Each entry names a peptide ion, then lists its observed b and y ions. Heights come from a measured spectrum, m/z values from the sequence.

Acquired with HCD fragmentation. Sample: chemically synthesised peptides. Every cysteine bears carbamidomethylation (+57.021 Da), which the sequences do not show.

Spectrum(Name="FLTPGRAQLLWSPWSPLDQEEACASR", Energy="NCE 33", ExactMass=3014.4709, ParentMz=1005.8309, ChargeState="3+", ms2=[
    (175.119, 43, "y1"),
    (261.160, 28, "b2"),
    (262.151, 7, "y2"),
    (333.188, 9, "y3"),
    (362.207, 8, "b3"),
    (493.219, 13, "y4"),
    (549.327, 6, "b10 2+"),
    (564.256, 24, "y5"),
    (638.285, 18, "y11 2+"),
    (672.383, 6, "b6"),
    (685.883, 8, "b12 2+"),
    (693.298, 28, "y6"),
    (822.341, 18, "y7"),
    (823.367, 10, "y14 2+"),
    (870.965, 7, "b15 2+"),
    (871.478, 9, "b8"),
    (950.400, 42, "y8"),
    (984.562, 16, "b9"),
    (1065.427, 36, "y9"),
    (1097.647, 31, "b10"),
    (1178.511, 18, "y10"),
    (1275.563, 100, "y11"),
    (1283.726, 22, "b11"),
    (1362.595, 38, "y12"),
    (1370.758, 33, "b12"),
    (1377.671, 5, "b24 2+"),
    (1548.675, 12, "y13"),
    (1645.728, 24, "y14"),
    (1732.760, 5, "y15")
])

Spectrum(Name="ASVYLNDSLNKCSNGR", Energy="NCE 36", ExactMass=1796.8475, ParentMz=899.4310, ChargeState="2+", ms2=[
    (159.076, 8, "b2"),
    (175.119, 9, "y1"),
    (258.145, 35, "b3"),
    (421.208, 18, "b4"),
    (433.215, 16, "y4"),
    (593.246, 48, "y5"),
    (632.789, 14, "y11 2+"),
    (721.341, 40, "y6"),
    (835.384, 53, "y7"),
    (948.468, 18, "y8"),
    (1035.500, 95, "y9"),
    (1150.527, 32, "y10"),
    (1264.570, 100, "y11"),
    (1377.654, 38, "y12"),
    (1540.717, 13, "y13")
])

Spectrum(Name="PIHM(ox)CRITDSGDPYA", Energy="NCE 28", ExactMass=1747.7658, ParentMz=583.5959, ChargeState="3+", ms2=[
    (211.144, 2, "b2"),
    (253.118, 5, "y2"),
    (348.203, 2, "b3"),
    (350.171, 6, "y3"),
    (406.189, 1, "b6 2+"),
    (495.238, 1, "b4"),
    (513.255, 2, "b8 2+"),
    (570.768, 3, "b9 2+"),
    (614.284, 1, "b10 2+"),
    (642.795, 6, "b11 2+"),
    (655.269, 1, "b5"),
    (700.308, 100, "b12 2+"),
    (748.835, 26, "b13 2+"),
    (830.366, 3, "b14 2+"),
    (924.454, 1, "b7"),
    (938.410, 1, "y9"),
    (1399.609, 2, "b12")
])

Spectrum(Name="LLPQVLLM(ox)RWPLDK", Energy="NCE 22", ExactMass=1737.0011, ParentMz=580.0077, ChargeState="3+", ms2=[
    (147.113, 1, "y1"),
    (227.175, 21, "b2"),
    (262.140, 1, "y2"),
    (324.228, 1, "b3"),
    (452.287, 1, "b4"),
    (472.277, 1, "y4"),
    (481.250, 1, "y7 2+"),
    (537.792, 1, "y8 2+"),
    (551.355, 1, "b5"),
    (594.334, 1, "y9 2+"),
    (643.868, 3, "y10 2+"),
    (664.439, 1, "b6"),
    (707.897, 2, "y11 2+"),
    (756.424, 100, "y12 2+"),
    (812.966, 1, "y13 2+"),
    (814.457, 1, "y6"),
    (961.492, 1, "y7"),
    (1286.729, 1, "y10")
])

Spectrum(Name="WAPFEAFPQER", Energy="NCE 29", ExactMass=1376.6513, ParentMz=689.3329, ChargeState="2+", ms2=[
    (175.119, 8, "y1"),
    (258.124, 19, "b2"),
    (304.162, 2, "y2"),
    (355.176, 2, "b3"),
    (432.220, 2, "y3"),
    (502.245, 1, "b4"),
    (512.248, 8, "y8 2+"),
    (529.273, 71, "y4"),
    (560.775, 100, "y9 2+"),
    (596.293, 6, "y10 2+"),
    (631.287, 2, "b5"),
    (676.341, 42, "y5"),
    (702.325, 1, "b6"),
    (747.378, 53, "y6"),
    (849.393, 1, "b7"),
    (876.421, 66, "y7"),
    (946.446, 1, "b8"),
    (1023.489, 36, "y8"),
    (1120.542, 52, "y9"),
    (1191.579, 4, "y10")
])

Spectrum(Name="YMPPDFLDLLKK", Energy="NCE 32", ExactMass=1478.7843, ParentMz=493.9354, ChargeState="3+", ms2=[
    (147.113, 50, "y1"),
    (275.208, 56, "y2"),
    (392.164, 64, "b3"),
    (501.376, 44, "y4"),
    (544.821, 100, "y9 2+"),
    (604.244, 69, "b5"),
    (616.403, 95, "y5"),
    (729.487, 40, "y6"),
    (751.312, 54, "b6"),
    (1088.635, 36, "y9")
])

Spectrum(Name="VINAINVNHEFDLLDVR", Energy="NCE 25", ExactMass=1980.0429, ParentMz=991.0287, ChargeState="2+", ms2=[
    (175.119, 11, "y1"),
    (213.160, 4, "b2"),
    (274.187, 100, "y2"),
    (327.203, 12, "b3"),
    (389.214, 8, "y3"),
    (398.240, 35, "b4"),
    (502.298, 4, "y4"),
    (511.324, 10, "b5"),
    (572.293, 1, "y9 2+"),
    (615.382, 27, "y5"),
    (625.367, 6, "b6"),
    (629.315, 1, "y10 2+"),
    (724.435, 11, "b7"),
    (730.409, 5, "y6"),
    (735.870, 13, "y12 2+"),
    (792.412, 8, "y13 2+"),
    (827.931, 9, "y14 2+"),
    (838.478, 2, "b8"),
    (854.439, 1, "b15 2+"),
    (877.478, 7, "y7"),
    (884.952, 27, "y15 2+"),
    (941.495, 4, "y16 2+"),
    (975.537, 7, "b9"),
    (1006.520, 9, "y8"),
    (1104.580, 5, "b10"),
    (1143.579, 12, "y9"),
    (1251.648, 3, "b11"),
    (1257.622, 26, "y10"),
    (1356.691, 8, "y11"),
    (1366.675, 11, "b12"),
    (1470.734, 22, "y12"),
    (1479.759, 2, "b13"),
    (1583.818, 5, "y13"),
    (1592.843, 3, "b14"),
    (1654.855, 2, "y14"),
    (1707.870, 23, "b15"),
    (1768.898, 1, "y15"),
    (1806.938, 2, "b16")
])

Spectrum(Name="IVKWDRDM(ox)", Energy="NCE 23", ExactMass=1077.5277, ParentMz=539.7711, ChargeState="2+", ms2=[
    (166.053, 17, "y1"),
    (213.160, 17, "b2"),
    (341.255, 4, "b3"),
    (433.695, 100, "y6 2+"),
    (437.181, 5, "y3"),
    (457.248, 4, "b7 2+"),
    (483.229, 21, "y7 2+"),
    (527.334, 6, "b4"),
    (552.208, 14, "y4"),
    (642.361, 3, "b5"),
    (738.288, 48, "y5"),
    (866.383, 34, "y6")
])

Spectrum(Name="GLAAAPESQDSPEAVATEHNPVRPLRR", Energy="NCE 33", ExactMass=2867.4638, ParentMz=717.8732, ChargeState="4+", ms2=[
    (171.113, 48, "b2"),
    (175.119, 88, "y1"),
    (242.150, 100, "b3"),
    (313.187, 70, "b4"),
    (384.224, 31, "b5"),
    (447.293, 6, "y7 2+"),
    (458.929, 7, "y11 3+"),
    (482.608, 5, "y12 3+"),
    (504.315, 7, "y8 2+"),
    (515.630, 7, "y13 3+"),
    (541.357, 5, "y4"),
    (572.844, 28, "y9 2+"),
    (614.675, 19, "y16 3+"),
    (637.365, 9, "y10 2+"),
    (643.685, 7, "y17 3+"),
    (687.889, 29, "y11 2+"),
    (723.408, 66, "y12 2+"),
    (724.714, 5, "y19 3+"),
    (753.724, 12, "y20 3+"),
    (772.942, 29, "y13 2+"),
    (796.739, 7, "y21 3+"),
    (808.461, 32, "y14 2+"),
    (825.410, 4, "b9"),
    (829.090, 71, "y22 3+"),
    (852.769, 10, "y23 3+"),
    (872.982, 13, "y15 2+"),
    (921.508, 93, "y16 2+"),
    (965.024, 57, "y17 2+"),
    (1022.538, 34, "y18 2+"),
    (1130.083, 40, "y20 2+"),
    (1194.604, 9, "y21 2+")
])

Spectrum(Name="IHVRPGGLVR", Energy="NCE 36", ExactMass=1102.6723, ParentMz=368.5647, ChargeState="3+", ms2=[
    (175.119, 87, "y1"),
    (251.150, 18, "b2"),
    (274.187, 14, "y2"),
    (299.687, 15, "y6 2+"),
    (359.211, 4, "b7 2+"),
    (377.738, 17, "y7 2+"),
    (387.271, 4, "y3"),
    (427.272, 100, "y8 2+"),
    (444.293, 13, "y4"),
    (495.801, 32, "y9 2+"),
    (501.314, 23, "y5"),
    (598.367, 95, "y6"),
    (717.415, 15, "b7")
])